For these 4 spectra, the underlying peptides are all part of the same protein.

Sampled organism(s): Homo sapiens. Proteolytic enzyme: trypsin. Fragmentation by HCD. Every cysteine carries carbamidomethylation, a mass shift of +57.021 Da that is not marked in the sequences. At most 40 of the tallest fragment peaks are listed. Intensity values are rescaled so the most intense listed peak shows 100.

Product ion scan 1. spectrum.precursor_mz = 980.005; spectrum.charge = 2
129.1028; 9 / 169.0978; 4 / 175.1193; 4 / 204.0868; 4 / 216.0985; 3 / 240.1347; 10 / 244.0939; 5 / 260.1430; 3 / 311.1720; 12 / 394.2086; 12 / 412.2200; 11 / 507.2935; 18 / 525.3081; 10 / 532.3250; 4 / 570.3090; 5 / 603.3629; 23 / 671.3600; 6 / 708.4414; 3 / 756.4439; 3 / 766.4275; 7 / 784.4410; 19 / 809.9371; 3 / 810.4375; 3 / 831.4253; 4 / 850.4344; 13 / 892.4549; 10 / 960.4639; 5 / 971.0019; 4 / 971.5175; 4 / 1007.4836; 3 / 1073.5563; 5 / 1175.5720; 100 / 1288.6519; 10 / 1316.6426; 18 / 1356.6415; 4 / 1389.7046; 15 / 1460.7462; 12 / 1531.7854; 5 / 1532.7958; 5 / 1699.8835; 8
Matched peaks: {"y11": 1175.57, "y5": 603.36, "b8": 784.44, "y13": 1389.70, "y17(2+)": 850.43, "y14": 1460.75, "int PAAA": 311.17, "int PAAAT": 412.22, "y12": 1288.65, "int PAA": 240.13, "y8": 892.45, "int PAAATI": 525.31, "y17": 1699.88, "b8-18": 766.43, "b7": 671.36, "y15 13C": 1532.80, "y15": 1531.79, "b6": 570.31, "y4": 532.33, "int PA": 169.10, "prec-18(2+)": 971.00, "b14": 1356.64, "y1": 175.12, "y9": 1007.48, "b2": 260.14, "a8": 756.44}
Best hit: KMPAAATIPAN(deam)SSDAPFIR (confidence 99%)

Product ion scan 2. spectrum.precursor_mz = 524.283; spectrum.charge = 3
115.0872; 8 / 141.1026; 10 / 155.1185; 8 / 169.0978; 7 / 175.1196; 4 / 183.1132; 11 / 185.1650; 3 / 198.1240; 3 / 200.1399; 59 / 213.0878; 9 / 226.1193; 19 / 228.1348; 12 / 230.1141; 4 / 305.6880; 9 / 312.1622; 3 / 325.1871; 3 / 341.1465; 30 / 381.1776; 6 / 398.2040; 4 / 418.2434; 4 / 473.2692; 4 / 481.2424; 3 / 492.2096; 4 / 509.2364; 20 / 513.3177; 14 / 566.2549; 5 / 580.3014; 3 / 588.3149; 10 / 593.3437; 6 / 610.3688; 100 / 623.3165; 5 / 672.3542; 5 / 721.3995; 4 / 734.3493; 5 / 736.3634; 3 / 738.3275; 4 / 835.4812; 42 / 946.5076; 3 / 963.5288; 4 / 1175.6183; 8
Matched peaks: {"y5": 610.37, "a2": 200.14, "y7": 835.48, "int PDQ": 341.15, "int PAPDQ": 509.24, "int QP": 226.12, "y4": 513.32, "b2": 228.13, "y10(2+)": 588.31, "int PA-28": 141.10, "y5(2+)": 305.69, "int PD": 213.09, "y10": 1175.62, "int PA": 169.10, "y5-17": 593.34, "int PAPD": 381.18, "int PDQPQ": 566.25, "y12(2+)": 672.35, "y7(2+)": 418.24, "y6-17": 721.40, "y1": 175.12, "b7": 736.36, "b3": 325.19, "int QP-28": 198.12, "y8-17": 946.51}
Best hit: NLPAPDQPQPPLQR (confidence 99%)

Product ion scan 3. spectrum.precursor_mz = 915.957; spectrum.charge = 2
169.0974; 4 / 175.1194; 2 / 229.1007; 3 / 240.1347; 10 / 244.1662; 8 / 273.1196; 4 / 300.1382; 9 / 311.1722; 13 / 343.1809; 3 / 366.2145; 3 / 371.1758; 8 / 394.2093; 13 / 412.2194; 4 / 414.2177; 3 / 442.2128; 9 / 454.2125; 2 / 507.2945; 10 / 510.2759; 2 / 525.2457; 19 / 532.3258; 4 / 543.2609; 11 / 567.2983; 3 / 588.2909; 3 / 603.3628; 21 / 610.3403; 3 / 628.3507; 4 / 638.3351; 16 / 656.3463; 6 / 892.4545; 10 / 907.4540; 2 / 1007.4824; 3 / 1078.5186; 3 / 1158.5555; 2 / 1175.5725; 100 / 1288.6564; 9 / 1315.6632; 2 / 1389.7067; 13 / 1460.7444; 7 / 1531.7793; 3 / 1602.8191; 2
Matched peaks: {"y11": 1175.57, "y5": 603.36, "b6-18": 525.25, "b7-18": 638.34, "int PAAA": 311.17, "y13": 1389.71, "b6": 543.26, "y8": 892.45, "int PAA": 240.13, "y12": 1288.66, "b3": 300.14, "b5": 442.21, "b4": 371.18, "y14": 1460.74, "b7": 656.35, "int PAAAT": 412.22, "a7": 628.35, "y4": 532.33, "int PA": 169.10, "a5": 414.22, "a4": 343.18, "y9": 1007.48, "y11(2+)": 588.29, "y15": 1531.78, "y10": 1078.52, "b2": 229.10, "y16": 1602.82, "y1": 175.12, "y11-17": 1158.56, "prec-17(2+)": 907.45}
Best hit: MPAAATIPAN(deam)SSDAPFIR (confidence 99%)

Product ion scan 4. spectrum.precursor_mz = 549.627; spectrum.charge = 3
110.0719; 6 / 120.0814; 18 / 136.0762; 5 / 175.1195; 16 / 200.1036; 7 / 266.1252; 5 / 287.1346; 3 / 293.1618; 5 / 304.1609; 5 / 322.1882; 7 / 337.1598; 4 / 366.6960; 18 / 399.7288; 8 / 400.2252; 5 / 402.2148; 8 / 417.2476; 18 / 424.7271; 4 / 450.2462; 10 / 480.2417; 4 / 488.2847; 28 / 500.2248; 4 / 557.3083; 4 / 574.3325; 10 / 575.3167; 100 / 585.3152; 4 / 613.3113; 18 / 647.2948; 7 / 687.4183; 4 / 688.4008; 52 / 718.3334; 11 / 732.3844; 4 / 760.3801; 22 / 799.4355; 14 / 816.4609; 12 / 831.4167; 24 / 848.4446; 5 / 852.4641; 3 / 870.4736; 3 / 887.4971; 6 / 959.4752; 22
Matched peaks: {"y5": 575.32, "y6": 688.40, "y4": 488.28, "b7": 831.42, "b6": 760.38, "b8": 959.48, "immonium F": 120.08, "b5": 613.31, "y3": 417.25, "y1": 175.12, "y7-17": 799.44, "y7": 816.46, "b4": 450.25, "y7-18(2+)": 399.73, "b3": 322.19, "int AQ": 200.10, "y8": 887.50, "immonium H": 110.07, "immonium Y": 136.08, "y2": 304.16, "int HQ": 266.13, "a5": 585.32, "y5-18": 557.31, "b8(2+)": 480.24, "int AHQY": 500.22, "a6": 732.38, "y8-17": 870.47, "y2-17": 287.13}
Best hit: IAHQYFAQLSALQ(deam)R (confidence 99%)

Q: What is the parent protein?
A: Carbohydrate sulfotransferase 8 (CHST8, Q9H2A9).

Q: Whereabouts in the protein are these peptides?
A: NLPAPDQPQPPLQR (88-101), KMPAAATIPANSSDAPFIR (118-136), MPAAATIPANSSDAPFIR (119-136), IAHQYFAQLSALQR (387-400).

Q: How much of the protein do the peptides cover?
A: Residue count: 47 covered of 424 total (11%).